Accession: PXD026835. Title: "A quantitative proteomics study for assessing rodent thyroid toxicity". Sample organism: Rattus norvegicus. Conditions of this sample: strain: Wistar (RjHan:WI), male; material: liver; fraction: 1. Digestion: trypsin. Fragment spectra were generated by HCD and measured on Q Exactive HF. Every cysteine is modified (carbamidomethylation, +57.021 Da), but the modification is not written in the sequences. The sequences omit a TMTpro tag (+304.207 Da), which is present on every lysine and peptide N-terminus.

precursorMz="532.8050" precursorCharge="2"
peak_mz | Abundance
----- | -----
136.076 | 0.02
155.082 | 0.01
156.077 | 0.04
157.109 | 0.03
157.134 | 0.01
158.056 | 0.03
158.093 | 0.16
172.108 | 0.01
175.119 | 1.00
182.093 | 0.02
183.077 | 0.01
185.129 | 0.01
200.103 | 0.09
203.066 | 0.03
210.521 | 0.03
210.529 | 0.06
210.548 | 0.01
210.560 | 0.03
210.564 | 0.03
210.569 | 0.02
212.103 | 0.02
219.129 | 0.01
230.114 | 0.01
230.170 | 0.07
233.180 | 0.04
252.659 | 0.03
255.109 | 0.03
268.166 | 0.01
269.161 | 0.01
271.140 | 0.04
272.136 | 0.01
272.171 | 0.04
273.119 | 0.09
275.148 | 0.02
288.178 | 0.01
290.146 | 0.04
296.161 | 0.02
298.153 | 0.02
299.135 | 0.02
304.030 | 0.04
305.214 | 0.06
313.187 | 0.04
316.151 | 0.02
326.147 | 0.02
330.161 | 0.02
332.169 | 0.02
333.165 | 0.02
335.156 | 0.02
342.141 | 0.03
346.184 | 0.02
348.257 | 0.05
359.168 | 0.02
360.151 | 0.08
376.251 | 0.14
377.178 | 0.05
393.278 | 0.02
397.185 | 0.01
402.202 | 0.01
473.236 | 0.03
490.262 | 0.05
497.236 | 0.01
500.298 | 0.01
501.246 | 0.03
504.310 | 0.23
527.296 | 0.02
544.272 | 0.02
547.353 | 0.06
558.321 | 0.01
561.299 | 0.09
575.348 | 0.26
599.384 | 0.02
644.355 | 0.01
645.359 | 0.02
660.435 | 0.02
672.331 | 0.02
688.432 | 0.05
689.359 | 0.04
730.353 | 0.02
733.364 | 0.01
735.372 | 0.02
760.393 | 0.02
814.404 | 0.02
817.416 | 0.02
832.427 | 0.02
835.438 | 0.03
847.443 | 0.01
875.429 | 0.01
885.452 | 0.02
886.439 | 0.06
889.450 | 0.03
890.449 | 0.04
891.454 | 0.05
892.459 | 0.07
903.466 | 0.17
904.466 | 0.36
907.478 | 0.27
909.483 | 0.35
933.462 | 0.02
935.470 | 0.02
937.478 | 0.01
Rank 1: AQALSDR, 99%
Modified residues: only the fixed ones | Chemical formula: C38[13C]7H78N12[15N]2O15 | Precursor error: +0.7 ppm | Share of listed intensity explained: 51% | Bond coverage: 6 of 6 | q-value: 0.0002 | Measured neutral mass: 1063.595 Da | Order taken from the database: none
Matched peaks: y1 +R = 175.119 | y2 +D = 290.146 | y3 +S = 377.178 | y4 +L = 490.262 | y5 +A = 561.299 | y6 +Q = 689.359 | b1 +A = 376.251 | b2 +Q = 504.310 | b3 +A = 575.348 | b4 +L = 688.432 | y1-H2O = 157.109 | y1-NH3 = 158.093 | y2-H2O = 272.136 | y2-NH3 = 273.119 | y3-H2O = 359.168 | y3-NH3 = 360.151 | y4-NH3 = 473.236 | y5-NH3 = 544.272 | y6-NH3 = 672.331 | b3-NH3 = 558.321 | a1 = 348.257 | a3 = 547.353 | a4 = 660.435 | internal AL-CO = 157.134 | internal QA-CO = 172.108 | internal AL = 185.129 | internal QA = 200.103 | internal SD = 203.066 | internal QAL = 313.187 | internal LSD = 316.151 | intact tag = 305.214